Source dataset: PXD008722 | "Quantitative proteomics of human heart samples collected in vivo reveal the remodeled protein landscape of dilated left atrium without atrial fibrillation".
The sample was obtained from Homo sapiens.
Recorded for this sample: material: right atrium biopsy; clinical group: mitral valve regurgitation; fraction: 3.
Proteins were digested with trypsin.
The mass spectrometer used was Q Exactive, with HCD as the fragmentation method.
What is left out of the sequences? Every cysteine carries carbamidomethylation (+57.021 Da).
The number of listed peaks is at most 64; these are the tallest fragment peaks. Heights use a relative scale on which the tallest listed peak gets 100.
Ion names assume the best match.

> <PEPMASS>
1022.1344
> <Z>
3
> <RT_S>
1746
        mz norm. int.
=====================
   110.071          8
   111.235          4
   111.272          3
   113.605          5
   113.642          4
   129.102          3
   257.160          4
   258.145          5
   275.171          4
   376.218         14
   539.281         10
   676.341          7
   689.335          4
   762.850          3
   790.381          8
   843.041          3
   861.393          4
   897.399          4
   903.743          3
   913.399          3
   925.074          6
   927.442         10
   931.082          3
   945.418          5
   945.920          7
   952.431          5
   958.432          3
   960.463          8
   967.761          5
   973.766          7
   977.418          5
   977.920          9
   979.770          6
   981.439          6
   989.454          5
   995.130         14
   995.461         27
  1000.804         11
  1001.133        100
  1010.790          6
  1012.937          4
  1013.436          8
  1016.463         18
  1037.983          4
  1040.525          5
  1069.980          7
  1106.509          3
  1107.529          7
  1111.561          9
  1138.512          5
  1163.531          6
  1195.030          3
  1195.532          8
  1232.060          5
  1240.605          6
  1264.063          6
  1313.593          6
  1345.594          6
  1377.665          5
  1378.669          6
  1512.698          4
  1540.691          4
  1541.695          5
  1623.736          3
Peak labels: 110.071 is Imm-H; 129.102 is y(1)-H2O; 257.160 is y(2)-H2O; 258.145 is y(2)-NH3; 275.171 is y(2); 376.218 is y(3); 539.281 is y(4); 676.341 is y(5); 689.335 is y(11)²⁺; 762.850 is y(12)²⁺; 790.381 is y(6); 861.393 is b(7); 927.442 is y(7); 960.463 is b(8); 977.418 is b(16)²⁺; 977.920 is b(16)²⁺ isotope; 1000.804 is prec-CH4SO³⁺; 1012.937 is b(17)²⁺; 1013.436 is b(17)²⁺ isotope; 1016.463 is prec-NH3³⁺; 1040.525 is y(8); 1107.529 is b(9); 1111.561 is y(9); 1195.030 is b(20)²⁺; 1195.532 is b(20)²⁺ isotope; 1240.605 is y(10); 1377.665 is y(11); 1378.669 is y(11) isotope; 1512.698 is a(13); 1540.691 is b(13); 1541.695 is b(13) isotope; 1623.736 is b(14)-CH4SO
Ranking:
1) SRW[Trp->Kynurenin]QQGNVFSCSVM[Oxidation]HEALHNHYTQK - 80%
Precursor neutral mass: 3063.381 Da